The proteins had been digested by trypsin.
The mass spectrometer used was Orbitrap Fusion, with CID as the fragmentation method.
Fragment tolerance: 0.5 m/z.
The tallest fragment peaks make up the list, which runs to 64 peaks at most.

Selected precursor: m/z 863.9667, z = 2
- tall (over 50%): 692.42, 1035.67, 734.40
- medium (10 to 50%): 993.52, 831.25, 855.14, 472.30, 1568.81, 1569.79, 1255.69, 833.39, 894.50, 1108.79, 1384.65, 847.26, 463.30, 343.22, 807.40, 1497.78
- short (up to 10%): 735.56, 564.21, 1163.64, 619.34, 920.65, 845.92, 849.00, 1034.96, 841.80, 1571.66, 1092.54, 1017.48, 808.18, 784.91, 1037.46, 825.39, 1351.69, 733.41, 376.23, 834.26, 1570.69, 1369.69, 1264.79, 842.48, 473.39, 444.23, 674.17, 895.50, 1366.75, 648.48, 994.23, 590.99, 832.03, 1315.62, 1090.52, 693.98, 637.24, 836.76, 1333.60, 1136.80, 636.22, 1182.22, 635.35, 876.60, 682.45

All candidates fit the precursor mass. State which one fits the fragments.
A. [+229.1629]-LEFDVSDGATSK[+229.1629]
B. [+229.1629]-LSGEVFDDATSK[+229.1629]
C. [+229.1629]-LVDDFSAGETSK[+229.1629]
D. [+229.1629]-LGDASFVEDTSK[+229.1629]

A, which is [+229.1629]-LEFDVSDGATSK[+229.1629]. Count the b and y ions that match: 22 for A, 11 for B, 10 for C and 10 for D.

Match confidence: very high, 99%
Fragment matches:
| m/z | ion |
|---|---|
| 376.23 | y1 +K[+229.1629] |
| 463.30 | y2 +S |
| 564.21 | y3 +T |
| 635.35 | y4 +A |
| 692.42 | y5 +G |
| 807.40 | y6 +D |
| 894.50 | y7 +S |
| 993.52 | y8 +V |
| 1255.69 | y10 +FD |
| 1384.65 | y11 +E |
| 343.22 | b1 +[+229.1629]-L |
| 472.30 | b2 +E |
| 619.34 | b3 +F |
| 734.40 | b4 +D |
| 833.39 | b5 +V |
| 920.65 | b6 +S |
| 1035.67 | b7 +D |
| 1092.54 | b8 +G |
| 1163.64 | b9 +A |
| 1351.69 | b11 +TS |
| 876.60 | y7-H2O |
| 1090.52 | y9-H2O |
| 1366.75 | y11-H2O |
| 1017.48 | b7-H2O |
| 1333.60 | b11-H2O |
| 444.23 | a2 |
| 855.14 | precursor-H2O++ |
| 473.39 | b2 13C |
| 735.56 | b4 13C |
| 834.26 | b5 13C |
| 895.50 | y7 13C |